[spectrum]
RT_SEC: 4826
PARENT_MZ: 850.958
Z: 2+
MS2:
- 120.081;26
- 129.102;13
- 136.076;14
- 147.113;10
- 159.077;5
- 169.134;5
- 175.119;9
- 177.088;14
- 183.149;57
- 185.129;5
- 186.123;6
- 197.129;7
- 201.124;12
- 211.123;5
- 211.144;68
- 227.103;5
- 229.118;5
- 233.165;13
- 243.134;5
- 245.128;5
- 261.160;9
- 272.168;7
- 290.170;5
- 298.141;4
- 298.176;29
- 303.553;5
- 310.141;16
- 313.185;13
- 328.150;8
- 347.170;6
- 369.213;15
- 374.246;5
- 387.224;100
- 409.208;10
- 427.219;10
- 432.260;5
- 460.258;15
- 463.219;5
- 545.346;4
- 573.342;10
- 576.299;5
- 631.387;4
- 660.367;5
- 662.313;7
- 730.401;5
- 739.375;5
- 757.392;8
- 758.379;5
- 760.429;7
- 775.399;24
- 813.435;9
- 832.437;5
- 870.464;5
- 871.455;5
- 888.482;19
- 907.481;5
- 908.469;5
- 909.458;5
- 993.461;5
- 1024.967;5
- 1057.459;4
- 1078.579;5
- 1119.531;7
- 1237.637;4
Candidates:
1. IAQFLSDIPETVPLSA: 99%
Chemical formula: C78H125N17O25
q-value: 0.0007
From protein: Acetyl-CoA acyltransferase 1 (ACAA1, Q3ZC41)
Location: 103-118
Neutral mass: 1699.901 Da
Assignments: 177.09 [y2 +SA], 290.17 [y3 +L], 387.22 [y4 +P], 813.44 [y8], 185.13 [b2 +IA], 313.19 [b3 +Q], 460.26 [b4 +F], 573.34 [b5 +L], 660.37 [b6 +S], 775.40 [b7 +D], 888.48 [b8 +I], 159.08 [y2-H2O], 369.21 [y4-H2O], 757.39 [b7-H2O], 758.38 [b7-NH3], 870.46 [b8-H2O], 871.46 [b8-NH3], 432.26 [a4], 545.35 [a5], 298.18 [int. TVP], 310.14 [int. PET-H2O], 328.15 [int. PET], 347.17 [int. AQF], 427.22 [int. PETV], 463.22 [int. FLSD], 120.08 [F immonium]

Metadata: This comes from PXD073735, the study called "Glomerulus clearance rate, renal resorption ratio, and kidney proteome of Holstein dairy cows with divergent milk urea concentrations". Sampled organism(s): Bos taurus. Sample conditions: strain: German Holstein; material: kidney cortex and medulla; medium: total mixed ration, 15% crude protein. Proteolysis was carried out with trypsin. Instrument for these spectra: Q Exactive HF.